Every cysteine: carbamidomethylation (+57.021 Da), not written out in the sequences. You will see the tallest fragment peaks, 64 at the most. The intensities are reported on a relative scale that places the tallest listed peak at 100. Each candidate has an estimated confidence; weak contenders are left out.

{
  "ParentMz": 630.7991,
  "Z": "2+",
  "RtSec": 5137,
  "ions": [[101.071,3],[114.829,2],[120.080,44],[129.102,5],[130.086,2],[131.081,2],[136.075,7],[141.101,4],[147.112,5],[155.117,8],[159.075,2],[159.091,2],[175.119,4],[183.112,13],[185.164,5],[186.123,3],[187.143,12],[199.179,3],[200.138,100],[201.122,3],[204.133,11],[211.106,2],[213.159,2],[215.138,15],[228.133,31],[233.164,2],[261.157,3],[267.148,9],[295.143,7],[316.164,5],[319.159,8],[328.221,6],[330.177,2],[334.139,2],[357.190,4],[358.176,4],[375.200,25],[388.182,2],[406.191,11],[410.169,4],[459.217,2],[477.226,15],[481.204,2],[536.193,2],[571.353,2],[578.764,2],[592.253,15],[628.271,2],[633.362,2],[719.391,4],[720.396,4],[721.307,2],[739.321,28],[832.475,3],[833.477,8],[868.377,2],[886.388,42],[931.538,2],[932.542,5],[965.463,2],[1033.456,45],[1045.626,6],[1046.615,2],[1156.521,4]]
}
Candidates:
1. NLFFFDASDGK [near certain, 99%]
Modified residues: none; Error: +1.1 ppm; Cleavages seen: 9 of 10; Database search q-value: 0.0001; Taxon: Marchantia polymorpha
Fragment assignments: a_2 200.138, y_9 1033.456, immonium F 120.080, y_8 886.388, b_2 228.133, y_7 739.321, b_3 375.200, y_6 592.253, y_5 477.226, y_4 406.191, y_2 204.133, internal FF-CO 267.148, y_3 319.159, internal FF 295.143, y_1-H2O 129.102, y_1 147.112, b_3-NH3 358.176, b_3-H2O 357.190, internal FFD 410.169, y_2-H2O 186.123, internal LF 261.157, y_8-H2O 868.377, internal LF-CO 233.164, internal FFDA 481.204, internal AS-CO 131.081, y_1-NH3 130.086, y_7-H2O 721.307, b_2-NH3 211.106, internal AS 159.075, y_4-H2O 388.182, y_5-H2O 459.217, internal FDA 334.139
Probable second peptide in the scan: TLLVLSGVTDLK, charge 2, m/z 629.88; its peaks: b_2 215.138, b_3 328.221, y_7 719.391, y_8 832.475, y_9 931.538

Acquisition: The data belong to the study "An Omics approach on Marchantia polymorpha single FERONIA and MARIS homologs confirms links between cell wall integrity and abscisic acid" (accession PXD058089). Sample organism: Marchantia polymorpha. enzyme=trypsin. The mass spectrometer used was Q Exactive Plus, with HCD as the fragmentation method.